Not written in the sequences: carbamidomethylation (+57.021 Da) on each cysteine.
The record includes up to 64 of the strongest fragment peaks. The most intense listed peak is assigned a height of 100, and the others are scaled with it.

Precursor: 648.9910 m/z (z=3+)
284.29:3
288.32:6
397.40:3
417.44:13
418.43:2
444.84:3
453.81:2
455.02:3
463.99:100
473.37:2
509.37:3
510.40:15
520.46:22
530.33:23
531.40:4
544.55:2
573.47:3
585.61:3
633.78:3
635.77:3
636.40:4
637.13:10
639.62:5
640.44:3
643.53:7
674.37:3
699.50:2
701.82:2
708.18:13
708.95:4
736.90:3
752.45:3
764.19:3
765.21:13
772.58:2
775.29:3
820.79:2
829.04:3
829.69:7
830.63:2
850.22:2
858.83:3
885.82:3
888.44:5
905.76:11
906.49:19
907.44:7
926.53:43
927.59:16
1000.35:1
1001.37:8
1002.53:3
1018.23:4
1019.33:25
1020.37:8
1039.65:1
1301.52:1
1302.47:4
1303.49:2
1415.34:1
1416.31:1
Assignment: IDDGGDTTMLPGELIELR
P(correct): 99%
Modified residues: none | Monoisotopic mass: 1943.9510 Da | Share of listed intensity explained: 77% | Protein: DNA-directed RNA polymerase subunit beta' (rpoC2, B1XHW1) | Location: 1134-1151 | Measured neutral mass: 1943.951 Da | Residues the ladder does not order: I1-D6, P11-G12, L17-R18
Ions assigned:
- y8²⁺, 463.99
- y8, 926.53
- b10, 1019.33
- y4, 530.33
- y9²⁺, 520.46
- b9, 906.49
- y8 13C, 927.59
- b10²⁺, 510.40
- b15²⁺, 765.21
- y3, 417.44
- b14²⁺, 708.18
- b10 13C, 1020.37
- y5, 643.53
- b9 13C, 907.44
- y2, 288.32
- b9-H2O, 888.44
- b13, 1302.47
- y11²⁺, 636.40
- y4 13C, 531.40
- b8, 775.29
- b9-H2O²⁺, 444.84
- b7, 674.37
- b6, 573.47
- b14-H2O²⁺, 699.50
- b9²⁺, 453.81
- y6, 772.58
- y3 13C, 418.43
- b13 13C, 1303.49
- y9, 1039.65

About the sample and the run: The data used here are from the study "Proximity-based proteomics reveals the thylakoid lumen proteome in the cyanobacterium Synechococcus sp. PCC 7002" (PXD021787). Species in the dataset: Synechococcus sp. and Picosynechococcus sp. PCC 7002. The sample: strain: PCC 7002; material: cells; medium: A+ medium, 37 °C, continuous light; treatment: biotin-phenol 2.5 mM 30 min then H2O2 10 mM 1 min (APEX2 labelling); extract: streptavidin enrichment of biotinylated proteins, on-bead trypsin digest. The digesting enzyme was trypsin. Acquired on Q Exactive HF-X. MS2 resolution: low (0.5 m/z tolerance).